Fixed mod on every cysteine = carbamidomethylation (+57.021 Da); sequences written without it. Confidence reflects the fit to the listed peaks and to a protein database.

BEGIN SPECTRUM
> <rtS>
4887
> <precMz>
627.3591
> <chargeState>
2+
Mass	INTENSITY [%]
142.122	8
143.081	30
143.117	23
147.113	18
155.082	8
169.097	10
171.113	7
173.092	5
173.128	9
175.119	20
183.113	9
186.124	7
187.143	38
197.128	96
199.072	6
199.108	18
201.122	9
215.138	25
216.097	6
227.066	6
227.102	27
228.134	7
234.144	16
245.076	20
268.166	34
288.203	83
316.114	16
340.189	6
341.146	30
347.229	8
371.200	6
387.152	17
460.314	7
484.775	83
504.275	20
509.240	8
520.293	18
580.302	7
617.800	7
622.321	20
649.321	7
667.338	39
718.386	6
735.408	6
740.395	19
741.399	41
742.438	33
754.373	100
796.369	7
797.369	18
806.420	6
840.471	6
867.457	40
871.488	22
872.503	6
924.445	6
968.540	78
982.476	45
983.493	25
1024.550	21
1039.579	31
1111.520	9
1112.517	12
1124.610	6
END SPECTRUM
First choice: LTAPENPALLSK
Confidence: 0.99
Chemical formula: C56H96N14O18 | Precursor mass error: +0.8 ppm | Share of listed intensity explained: 40% | Backbone bonds with an ion: 8 of 11 | Protein match: Uncharacterized protein (B9G79_14995, A0A1Z3NBF7) | Position in protein: 154-165 | Measured neutral mass: 1252.704 Da | Stretches of unproven order: L1-T2, N6-A8
Ions assigned:
147.113  y(1)
234.144  y(2)
347.229  y(3)
460.314  y(4)
742.438  y(7)
871.488  y(8)
968.540  y(9)
484.775  y(9)²⁺
1039.579  y(10)
520.293  y(10)²⁺
215.138  b(2)
197.128  b(2)-H2O
268.166  b(3)-H2O
187.143  a(2)
341.146  int(PEN)
622.321  int(PENPAL)

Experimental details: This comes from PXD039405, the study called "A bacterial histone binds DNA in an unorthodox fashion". The sample: organism: Bdellovibrio bacteriovorus; material: cells; extract: whole cell extract; method: Q Exactive, HCD, 120 min gradient. Proteolytic enzyme: trypsin. Ion dissociation was performed by HCD.